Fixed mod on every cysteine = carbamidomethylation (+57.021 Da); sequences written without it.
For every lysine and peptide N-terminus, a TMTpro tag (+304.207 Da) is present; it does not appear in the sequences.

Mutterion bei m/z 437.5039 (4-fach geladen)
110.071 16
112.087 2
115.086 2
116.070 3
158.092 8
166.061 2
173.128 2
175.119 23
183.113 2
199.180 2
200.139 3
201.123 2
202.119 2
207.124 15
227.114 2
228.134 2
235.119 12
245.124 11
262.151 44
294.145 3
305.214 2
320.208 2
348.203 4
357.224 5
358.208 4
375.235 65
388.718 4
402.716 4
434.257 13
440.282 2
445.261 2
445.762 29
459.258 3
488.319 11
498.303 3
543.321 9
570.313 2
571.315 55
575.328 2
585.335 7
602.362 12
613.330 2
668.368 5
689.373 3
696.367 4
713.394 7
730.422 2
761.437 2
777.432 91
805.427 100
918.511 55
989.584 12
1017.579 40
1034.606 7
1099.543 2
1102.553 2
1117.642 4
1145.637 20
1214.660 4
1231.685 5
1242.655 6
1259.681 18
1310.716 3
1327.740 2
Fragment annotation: 175.12 y1 +R, 262.15 y2 +S, 375.24 y3 +L, 488.32 y4 +L, 602.36 y5 +N, 730.42 y6 +Q, 434.26 b1 +E, 571.32 b2 +H, 668.37 b3 +P, 805.43 b4 +H, 918.51 b5 +I, 1017.58 b6 +V, 1145.64 b7 +Q, 1259.68 b8 +N, 158.09 y1-NH3, 245.12 y2-NH3, 357.22 y3-H2O, 358.21 y3-NH3, 585.34 y5-NH3, 713.39 y6-NH3, 1242.66 b8-NH3, 543.32 a2, 777.43 a4, 989.58 a6, 1117.64 a7, 1231.69 a8, 173.13 int(LS-CO), 183.11 int(LS-H2O), 200.14 int(VQ-CO), 201.12 int(LS), 207.12 int(HP-CO), 228.13 int(VQ), 235.12 int(HP), 348.20 int(PHI), 575.33 int(PHIVQ), 689.37 int(PHIVQN), 110.07 Imm-H, 112.09 Imm-R-NH3, 305.21 tag ion
Peptide matches:
* EHPHIVQNLLSR, probability 99%
Mods: only the fixed ones
Chemical formula: C71[13C]7H128N22[15N]2O21
Error: +0.2 ppm
Explained intensity: 88%
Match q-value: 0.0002
Neutral mass: 1745.986 Da
Order not shown by the fragments: none

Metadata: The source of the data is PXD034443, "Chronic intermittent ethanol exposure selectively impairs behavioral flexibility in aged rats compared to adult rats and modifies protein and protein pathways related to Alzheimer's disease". The analysed material came from Rattus norvegicus. The peptides result from digestion with trypsin. For these measurements the instrument was Q Exactive HF.